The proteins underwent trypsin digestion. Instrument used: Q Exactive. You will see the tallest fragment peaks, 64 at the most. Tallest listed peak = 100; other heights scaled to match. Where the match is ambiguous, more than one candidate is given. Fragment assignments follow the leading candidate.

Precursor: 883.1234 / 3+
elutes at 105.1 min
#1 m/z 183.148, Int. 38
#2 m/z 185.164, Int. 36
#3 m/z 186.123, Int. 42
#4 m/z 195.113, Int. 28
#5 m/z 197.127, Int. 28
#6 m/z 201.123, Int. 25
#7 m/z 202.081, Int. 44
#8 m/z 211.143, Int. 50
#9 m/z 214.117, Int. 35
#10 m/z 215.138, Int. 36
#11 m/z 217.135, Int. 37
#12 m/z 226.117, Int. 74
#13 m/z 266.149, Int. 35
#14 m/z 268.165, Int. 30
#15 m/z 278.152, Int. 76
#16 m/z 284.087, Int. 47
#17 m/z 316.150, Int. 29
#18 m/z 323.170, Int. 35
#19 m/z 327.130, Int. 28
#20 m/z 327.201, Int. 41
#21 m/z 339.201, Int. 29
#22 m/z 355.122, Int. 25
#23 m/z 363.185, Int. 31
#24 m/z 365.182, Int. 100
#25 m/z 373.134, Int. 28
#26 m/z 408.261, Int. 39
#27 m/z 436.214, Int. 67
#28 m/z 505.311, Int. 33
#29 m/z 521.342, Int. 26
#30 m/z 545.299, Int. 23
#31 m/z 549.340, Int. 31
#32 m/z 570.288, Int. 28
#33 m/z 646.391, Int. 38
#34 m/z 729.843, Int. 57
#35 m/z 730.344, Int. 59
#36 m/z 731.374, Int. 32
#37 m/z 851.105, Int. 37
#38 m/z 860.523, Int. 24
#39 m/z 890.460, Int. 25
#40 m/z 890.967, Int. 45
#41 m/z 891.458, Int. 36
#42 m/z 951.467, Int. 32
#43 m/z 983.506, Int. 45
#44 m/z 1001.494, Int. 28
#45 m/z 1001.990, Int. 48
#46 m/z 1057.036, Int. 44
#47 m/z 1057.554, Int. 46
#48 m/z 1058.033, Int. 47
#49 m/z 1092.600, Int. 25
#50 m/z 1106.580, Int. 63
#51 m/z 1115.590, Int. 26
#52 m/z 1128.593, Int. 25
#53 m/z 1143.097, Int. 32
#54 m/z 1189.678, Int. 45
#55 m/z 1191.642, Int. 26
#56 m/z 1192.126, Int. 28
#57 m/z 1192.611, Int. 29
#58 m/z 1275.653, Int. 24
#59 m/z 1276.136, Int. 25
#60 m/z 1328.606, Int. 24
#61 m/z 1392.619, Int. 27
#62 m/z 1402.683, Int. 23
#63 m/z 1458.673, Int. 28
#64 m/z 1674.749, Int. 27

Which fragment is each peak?
278.152 is y2, 365.182 is y3, 570.288 is y9(2+), 1458.673 is y12, 729.843 is y12(2+), 1674.749 is y14, 1001.494 is y17(2+), 1058.033 is y18(2+), 1275.653 is y23(2+), 195.113 is b2, 266.149 is b3, 323.170 is b4, 646.391 is b7, 860.523 is b9, 1189.678 is b12, 890.460 is b17(2+), 983.506 is b18(2+), 1057.036 is b19(2+), 1106.580 is b20(2+), 226.117 is int PAG, 268.165 is int GPL, 339.201 is int AGPL, 549.340 is int PAGPLI, 730.344 is y12(2+) M+1, 890.967 is b17(2+) M+1, 1001.990 is y17(2+) M+1

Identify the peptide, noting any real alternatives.
PPAGPLITLLTDFGDRDWFVASMK (near certain, 99%)

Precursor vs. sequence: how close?
m/z (calc) = 883.1245; error = -1.2 ppm.

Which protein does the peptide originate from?
Adenosyl-chloride synthase (NITMOv2_3319, A0A0K2GGF8), residues 2 to 25.

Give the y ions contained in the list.
y2, y3, y9, y12, y14, y17, y18 and y23.

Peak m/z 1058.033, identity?
m/z 1058.033 corresponds to y18(2+), i.e. the last 18 residues (ITLLTDFGDRDWFVASMK), charge 2+.